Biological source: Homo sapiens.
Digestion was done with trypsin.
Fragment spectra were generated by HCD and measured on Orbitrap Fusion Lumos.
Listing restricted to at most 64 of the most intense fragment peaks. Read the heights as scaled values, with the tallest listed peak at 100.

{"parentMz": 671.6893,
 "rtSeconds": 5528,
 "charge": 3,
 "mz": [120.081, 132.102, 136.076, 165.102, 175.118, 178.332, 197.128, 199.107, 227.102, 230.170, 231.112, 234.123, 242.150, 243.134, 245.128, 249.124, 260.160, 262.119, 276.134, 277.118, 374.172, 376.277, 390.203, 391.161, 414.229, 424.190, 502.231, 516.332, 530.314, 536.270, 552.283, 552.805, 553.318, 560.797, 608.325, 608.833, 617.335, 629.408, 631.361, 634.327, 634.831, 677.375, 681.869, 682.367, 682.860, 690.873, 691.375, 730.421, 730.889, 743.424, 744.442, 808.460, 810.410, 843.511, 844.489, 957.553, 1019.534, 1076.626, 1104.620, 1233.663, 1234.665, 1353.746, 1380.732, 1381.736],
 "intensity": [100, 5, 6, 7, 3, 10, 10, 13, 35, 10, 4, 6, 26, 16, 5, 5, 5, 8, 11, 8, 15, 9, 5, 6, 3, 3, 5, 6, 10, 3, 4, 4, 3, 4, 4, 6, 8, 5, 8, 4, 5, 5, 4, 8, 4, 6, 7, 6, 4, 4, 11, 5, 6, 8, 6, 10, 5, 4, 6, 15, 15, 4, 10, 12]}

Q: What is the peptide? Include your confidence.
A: LTGK(+229.16)DVNFEFPEFQL [confident, 99%]

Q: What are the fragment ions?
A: {"immonium F": 120.081, "internal-PE": 227.102, "y2-H2O": 242.150, "y2-NH3": 243.134, "internal-EFP": 374.172, "b9 iso1": 1234.665, "b9": 1233.663, "internal-PE-CO": 199.107, "b10 iso1": 1381.736, "internal-FQ": 276.134, "b5": 744.442, "b2-H2O": 197.128, "b10": 1380.732, "internal-GK(+229.16)D": 530.314, "b7": 957.553, "whole tag": 230.170, "b9++": 617.335, "b6": 843.511, "internal-NF": 262.119, "internal-FE": 277.118, "internal-TGK(+229.16)D": 631.361, "b10++ iso1": 691.375, "internal-NF-CO": 234.123, "b10++": 690.873, "internal-NFE": 391.161, "internal-TGK(+229.16)": 516.332, "b8": 1104.620, "y1": 132.102, "y2": 260.160, "internal-FP": 245.128, "y3-NH3": 390.203, "internal-PEFQ": 502.231, "internal-FE-CO": 249.124, "b9-H2O++": 608.325, "b10-H2O++": 681.869, "a8": 1076.626, "b11-NH3++": 730.889, "y4": 536.270}

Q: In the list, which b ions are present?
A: b5, b6, b7, b8, b9 and b10.

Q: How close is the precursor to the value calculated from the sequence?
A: m/z (calc) = 671.6892; error = +0.1 ppm.

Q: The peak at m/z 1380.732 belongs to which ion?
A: The identity of the m/z 1380.732 peak is b10: the first 10 residues (LTGKDVNFEF), charge 1+.